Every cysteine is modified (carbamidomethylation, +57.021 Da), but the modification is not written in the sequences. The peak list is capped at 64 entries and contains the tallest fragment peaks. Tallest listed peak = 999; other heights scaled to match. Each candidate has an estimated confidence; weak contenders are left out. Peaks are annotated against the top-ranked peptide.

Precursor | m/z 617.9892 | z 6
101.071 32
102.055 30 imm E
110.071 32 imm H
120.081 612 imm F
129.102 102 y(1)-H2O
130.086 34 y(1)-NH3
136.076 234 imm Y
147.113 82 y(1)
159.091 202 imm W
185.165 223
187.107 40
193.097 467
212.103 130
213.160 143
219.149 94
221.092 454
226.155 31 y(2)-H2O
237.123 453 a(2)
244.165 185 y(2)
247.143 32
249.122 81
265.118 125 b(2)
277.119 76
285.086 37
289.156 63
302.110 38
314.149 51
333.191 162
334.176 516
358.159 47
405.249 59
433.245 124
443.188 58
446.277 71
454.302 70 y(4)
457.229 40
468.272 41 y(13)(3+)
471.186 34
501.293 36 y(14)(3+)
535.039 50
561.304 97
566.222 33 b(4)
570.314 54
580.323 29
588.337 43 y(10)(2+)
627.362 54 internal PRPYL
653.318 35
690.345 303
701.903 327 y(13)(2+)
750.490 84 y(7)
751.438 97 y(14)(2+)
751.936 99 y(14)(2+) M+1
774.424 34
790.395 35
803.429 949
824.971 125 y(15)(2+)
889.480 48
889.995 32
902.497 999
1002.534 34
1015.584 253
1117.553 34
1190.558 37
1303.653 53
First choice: TYWDVEFPRPYLPNFEFVGGLHCKPAKPLPK (90%)
PTMs: only the fixed ones; Elemental formula: C178H256N42O43S; Calculated mass: 3701.8857 Da; Mass error: +1.6 ppm; Cleavages seen: 10 of 30; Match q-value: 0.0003; From protein: UDP-glucuronosyltransferase 2A3 (Ugt2a3, Q8BWQ1); Organism: Mus musculus; Residues the ladder does not order: T1-Y2, W3-D4, V5-E16, G19-L21, H22-K24, P25-K27, P28-L29
Apparently also in the isolation window: GYIVIEDLWK, 2+, precursor 618.34. Ions: 221.092 is b(2); 333.191 is y(2); 334.176 is b(3); 433.245 is b(4); 446.277 is y(3); 561.304 is y(4); 690.345 is y(5); 790.395 is b(7); 803.429 is y(6); 902.497 is y(7); 1015.584 is y(8)

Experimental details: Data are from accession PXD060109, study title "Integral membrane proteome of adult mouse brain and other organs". Sample from Mus musculus. Experimental condition: genotype: wild type; material: intestine; extract: integral membrane fraction (carbonate-extracted); time: adult. The proteins had been digested by trypsin.